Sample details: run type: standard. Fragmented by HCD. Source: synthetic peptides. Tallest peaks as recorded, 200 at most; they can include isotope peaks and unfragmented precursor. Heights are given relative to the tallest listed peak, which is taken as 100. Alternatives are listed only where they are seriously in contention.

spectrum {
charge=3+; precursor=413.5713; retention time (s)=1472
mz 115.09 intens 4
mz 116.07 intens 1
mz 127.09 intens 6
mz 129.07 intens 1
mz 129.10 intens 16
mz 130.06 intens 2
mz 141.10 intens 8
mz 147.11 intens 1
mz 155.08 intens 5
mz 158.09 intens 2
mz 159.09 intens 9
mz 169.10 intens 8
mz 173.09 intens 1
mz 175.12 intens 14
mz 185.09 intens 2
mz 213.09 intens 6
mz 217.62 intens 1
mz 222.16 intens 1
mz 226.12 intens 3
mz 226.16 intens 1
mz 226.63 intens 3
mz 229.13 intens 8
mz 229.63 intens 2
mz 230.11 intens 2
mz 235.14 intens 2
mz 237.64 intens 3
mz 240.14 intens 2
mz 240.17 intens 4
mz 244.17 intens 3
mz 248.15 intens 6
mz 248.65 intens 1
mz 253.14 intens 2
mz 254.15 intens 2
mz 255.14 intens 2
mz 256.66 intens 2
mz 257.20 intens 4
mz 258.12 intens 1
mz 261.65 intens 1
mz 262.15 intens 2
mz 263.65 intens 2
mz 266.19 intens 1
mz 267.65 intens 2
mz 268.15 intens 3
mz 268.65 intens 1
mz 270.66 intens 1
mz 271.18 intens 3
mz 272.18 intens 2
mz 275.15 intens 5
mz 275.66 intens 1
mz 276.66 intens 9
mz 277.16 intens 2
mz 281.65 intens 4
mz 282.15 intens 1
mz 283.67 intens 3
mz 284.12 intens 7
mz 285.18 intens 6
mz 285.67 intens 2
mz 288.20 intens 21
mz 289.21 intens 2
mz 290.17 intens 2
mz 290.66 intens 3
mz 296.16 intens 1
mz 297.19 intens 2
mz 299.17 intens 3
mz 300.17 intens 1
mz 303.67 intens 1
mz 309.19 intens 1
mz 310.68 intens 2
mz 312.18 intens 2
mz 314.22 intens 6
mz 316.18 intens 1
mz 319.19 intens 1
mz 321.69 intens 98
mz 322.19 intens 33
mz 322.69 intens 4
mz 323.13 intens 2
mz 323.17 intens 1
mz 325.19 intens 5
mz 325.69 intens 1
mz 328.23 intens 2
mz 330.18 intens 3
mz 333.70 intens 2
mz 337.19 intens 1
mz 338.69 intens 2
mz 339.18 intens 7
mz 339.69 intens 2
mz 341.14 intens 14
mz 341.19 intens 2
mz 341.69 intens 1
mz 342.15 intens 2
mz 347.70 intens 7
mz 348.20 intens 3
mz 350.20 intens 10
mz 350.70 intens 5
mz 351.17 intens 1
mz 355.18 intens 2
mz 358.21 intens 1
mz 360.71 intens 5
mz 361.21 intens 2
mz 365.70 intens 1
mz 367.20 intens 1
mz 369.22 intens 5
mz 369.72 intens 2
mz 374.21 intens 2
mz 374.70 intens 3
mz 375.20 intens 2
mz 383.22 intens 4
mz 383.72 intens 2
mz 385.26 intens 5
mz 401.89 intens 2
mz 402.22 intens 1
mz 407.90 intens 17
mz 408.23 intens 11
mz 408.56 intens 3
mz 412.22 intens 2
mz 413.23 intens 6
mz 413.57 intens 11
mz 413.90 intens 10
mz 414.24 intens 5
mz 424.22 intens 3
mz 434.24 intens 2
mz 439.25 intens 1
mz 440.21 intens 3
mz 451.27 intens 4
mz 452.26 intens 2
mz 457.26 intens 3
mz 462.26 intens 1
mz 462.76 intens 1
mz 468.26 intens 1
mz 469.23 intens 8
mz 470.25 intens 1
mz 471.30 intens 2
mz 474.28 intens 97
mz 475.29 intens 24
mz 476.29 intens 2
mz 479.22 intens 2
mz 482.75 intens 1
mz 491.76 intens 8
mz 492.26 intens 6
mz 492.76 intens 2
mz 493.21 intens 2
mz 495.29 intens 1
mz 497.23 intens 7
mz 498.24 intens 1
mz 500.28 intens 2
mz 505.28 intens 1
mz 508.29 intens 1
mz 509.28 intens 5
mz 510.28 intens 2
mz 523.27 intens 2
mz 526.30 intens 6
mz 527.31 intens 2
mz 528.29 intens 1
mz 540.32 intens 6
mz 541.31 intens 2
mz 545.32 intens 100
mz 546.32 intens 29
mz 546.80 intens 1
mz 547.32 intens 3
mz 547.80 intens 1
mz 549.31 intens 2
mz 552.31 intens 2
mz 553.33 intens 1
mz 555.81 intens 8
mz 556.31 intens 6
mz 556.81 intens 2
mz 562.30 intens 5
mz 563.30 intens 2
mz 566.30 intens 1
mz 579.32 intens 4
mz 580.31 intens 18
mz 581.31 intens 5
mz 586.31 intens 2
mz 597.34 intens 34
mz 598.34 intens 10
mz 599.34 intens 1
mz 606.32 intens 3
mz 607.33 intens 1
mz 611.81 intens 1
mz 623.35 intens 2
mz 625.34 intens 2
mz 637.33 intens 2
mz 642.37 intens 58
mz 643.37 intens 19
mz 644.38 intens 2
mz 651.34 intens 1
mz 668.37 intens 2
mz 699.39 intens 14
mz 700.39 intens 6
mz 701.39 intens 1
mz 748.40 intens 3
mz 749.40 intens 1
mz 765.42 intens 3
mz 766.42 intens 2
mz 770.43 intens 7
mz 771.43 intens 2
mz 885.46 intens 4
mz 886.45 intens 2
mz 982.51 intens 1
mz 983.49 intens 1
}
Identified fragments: 127.09 -> int. GP-28; 129.07 -> int. AG; 129.10 -> b_2(2+); 141.10 -> int. PA-28; 155.08 -> int. GP; 158.09 -> y_1-17; 159.09 -> imm(W); 169.10 -> int. PA; 175.12 -> y_1; 185.09 -> int. PD-28; 213.09 -> int. PD; 226.12 -> int. AGP; 226.16 -> int. KP; 226.63 -> b_4-17(2+); 229.13 -> y_3-17(2+); 229.63 -> y_3-17(2+) iso1; 235.14 -> b_4(2+); 237.64 -> y_3(2+); 240.17 -> b_2-17; 257.20 -> b_2; 258.12 -> int. AW; 261.65 -> b_5-18(2+); 262.15 -> b_5-17(2+); 270.66 -> b_5(2+); 271.18 -> y_2-17; 272.18 -> int. WL-28; 284.12 -> int. PDA; 288.20 -> y_2; 289.21 -> y_2 iso1; 290.17 -> b_6-18(2+); 290.66 -> b_6-17(2+); 299.17 -> b_6(2+); 300.17 -> int. WL; 321.69 -> y_5(2+); 322.19 -> y_5(2+) iso1; 322.69 -> y_5(2+) iso2; 338.69 -> b_7-18(2+); 339.18 -> b_7-17(2+); 339.69 -> b_7-17(2+) iso1; 341.14 -> int. PDAG; 342.15 -> int. PDAG iso1; 347.70 -> b_7(2+); 348.20 -> b_7(2+) iso1; 350.20 -> y_6(2+); 350.70 -> y_6(2+) iso1; 355.18 -> int. PAW; 374.21 -> b_8-18(2+); 374.70 -> b_8-17(2+); 375.20 -> b_8-17(2+) iso1; 383.22 -> b_8(2+); 383.72 -> b_8(2+) iso1; 407.90 -> parent-17(3+); 408.23 -> parent-17(3+) iso1; 408.56 -> parent-17(3+) iso2; 413.57 -> parent(3+); 413.90 -> parent(3+) iso1; 414.24 -> parent(3+) iso2; 457.26 -> y_3-17; 474.28 -> y_3; 475.29 -> y_3 iso1; 476.29 -> y_3 iso2; 482.75 -> y_9-18(2+); 491.76 -> y_9(2+); 492.26 -> y_9(2+) iso1; 492.76 -> y_9(2+) iso2; 527.31 -> y_4-18; 528.29 -> y_4-17; 540.32 -> b_5; 541.31 -> b_5 iso1; 545.32 -> y_4; 546.32 -> y_4 iso1; 546.80 -> y_10-18(2+); 555.81 -> y_10(2+); 556.31 -> y_10(2+) iso1; 556.81 -> y_10(2+) iso2; 579.32 -> b_6-18; 580.31 -> b_6-17; 581.31 -> b_6-17 iso1; 597.34 -> b_6; 598.34 -> b_6 iso1; 599.34 -> b_6 iso2; 625.34 -> y_5-17; 642.37 -> y_5; 643.37 -> y_5 iso1; 644.38 -> y_5 iso2; 699.39 -> y_6; 700.39 -> y_6 iso1; 701.39 -> y_6 iso2; 748.40 -> b_8-17; 749.40 -> b_8-17 iso1; 765.42 -> b_8; 766.42 -> b_8 iso1; 770.43 -> y_7; 771.43 -> y_7 iso1; 885.46 -> y_8; 982.51 -> y_9
Candidates:
- KKPDAGPAWLR, 99%
PTMs: none
Molecular formula: C57H91N17O14
Mass error: -0.9 ppm
Share of listed intensity explained: 79%